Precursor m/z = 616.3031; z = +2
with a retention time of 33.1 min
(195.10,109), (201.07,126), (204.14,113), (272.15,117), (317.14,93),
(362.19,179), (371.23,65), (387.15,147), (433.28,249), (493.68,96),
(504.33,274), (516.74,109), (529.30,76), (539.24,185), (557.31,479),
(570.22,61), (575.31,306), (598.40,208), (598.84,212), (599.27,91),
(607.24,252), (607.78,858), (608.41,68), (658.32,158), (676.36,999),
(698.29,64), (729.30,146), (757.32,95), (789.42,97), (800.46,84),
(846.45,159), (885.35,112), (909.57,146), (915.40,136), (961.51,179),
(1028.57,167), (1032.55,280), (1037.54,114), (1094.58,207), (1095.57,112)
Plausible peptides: {"HGQSEYNVLGK": "high"}
Chemical formula: C53H82N16O18; Intensity explained: 42%; Bonds covered: 6 of 10; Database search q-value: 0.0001; Observed mass: 1230.592 Da
Labelled peaks:
(195.10,109) <b2>, (201.07,126) <none>, (204.14,113) <y2>, (272.15,117) <none>, (317.14,93) <y3>,
(362.19,179) <none>, (371.23,65) <none>, (387.15,147) <none>, (433.28,249) <none>, (493.68,96) <none>,
(504.33,274) <none>, (516.74,109) <none>, (529.30,76) <none>, (539.24,185) <b5>, (557.31,479) <none>,
(570.22,61) <none>, (575.31,306) <none>, (598.40,208) <none>, (598.84,212) <none>, (599.27,91) <none>,
(607.24,252) <none>, (607.78,858) <parent-H2O++>, (608.41,68) <none>, (658.32,158) <none>, (676.36,999) <y6-NH3>,
(698.29,64) <none>, (729.30,146) <none>, (757.32,95) <none>, (789.42,97) <none>, (800.46,84) <none>,
(846.45,159) <none>, (885.35,112) <none>, (909.57,146) <y8>, (915.40,136) <b8>, (961.51,179) <none>,
(1028.57,167) <b9>, (1032.55,280) <none>, (1037.54,114) <y9>, (1094.58,207) <y10>, (1095.57,112) <y10 13C>

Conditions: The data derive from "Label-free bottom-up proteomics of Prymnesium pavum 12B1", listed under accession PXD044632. Taxonomy: Prymnesium parvum. Experimental condition: strain: 12B1; material: lyophilized cell pellet; extract: tryptic peptides (urea/SDS lysate). Digestion protease: trypsin. Data were collected with CID fragmentation on Orbitrap Fusion. Fragment tolerance: 0.5 m/z.